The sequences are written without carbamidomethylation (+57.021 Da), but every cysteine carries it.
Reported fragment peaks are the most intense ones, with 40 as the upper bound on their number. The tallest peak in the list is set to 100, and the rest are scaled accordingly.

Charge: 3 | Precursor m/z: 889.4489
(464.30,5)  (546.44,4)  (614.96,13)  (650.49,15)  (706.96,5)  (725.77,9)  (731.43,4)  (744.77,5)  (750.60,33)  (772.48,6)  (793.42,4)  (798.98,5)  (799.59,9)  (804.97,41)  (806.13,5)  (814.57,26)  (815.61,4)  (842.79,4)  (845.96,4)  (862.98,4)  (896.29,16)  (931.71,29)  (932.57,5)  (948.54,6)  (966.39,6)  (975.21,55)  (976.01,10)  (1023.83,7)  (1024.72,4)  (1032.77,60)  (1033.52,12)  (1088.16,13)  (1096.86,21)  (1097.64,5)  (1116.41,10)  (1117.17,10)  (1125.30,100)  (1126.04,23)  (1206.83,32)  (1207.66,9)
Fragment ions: {"y7": 772.48, "y9 2+ +YR": 546.44, "y10 2+ +H": 614.96, "y12 2+ +IA": 706.96, "y14 2+ +QS": 814.57, "y15 2+ +Y": 896.29, "y16 2+ +A": 931.71, "y17 2+ +S": 975.21, "y18 2+ +D": 1032.77, "y20 2+ +GQ": 1125.30, "y21 2+ +Y": 1206.83, "y21 3+": 804.97, "y11 2+ or y17 3+": 650.49, "y13 2+ or y20 3+": 750.60, "y19 2+ or b19 2+": 1096.86}
Top hit: [+27.9949]-LIYGQDSAYQSIAHYRPISNVSR, probability 0.85
Modified residues: formylation on the N-terminus
Formula: C118H180N34O37
Theoretical neutral mass: 2665.3249 Da
Precursor error: +0.0 ppm
Share of listed intensity explained: 71%
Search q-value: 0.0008
Protein match: Emerin (Emd, O08579)
Protein's organism: Mus musculus
Neutral mass: 2665.325 Da

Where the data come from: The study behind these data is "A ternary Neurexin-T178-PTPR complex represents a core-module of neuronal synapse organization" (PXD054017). Species in the dataset: Mus musculus and Rattus norvegicus. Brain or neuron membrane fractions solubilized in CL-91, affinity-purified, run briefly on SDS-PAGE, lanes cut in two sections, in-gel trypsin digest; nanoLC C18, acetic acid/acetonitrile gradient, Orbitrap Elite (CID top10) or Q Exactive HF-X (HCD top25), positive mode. Sample details: material: brain membrane fraction; treatment: affinity purification with anti-GBRG2; method: Orbitrap Elite, CID top10. Digest: trypsin. Fragment masses are of low resolution, good to about 0.5 m/z.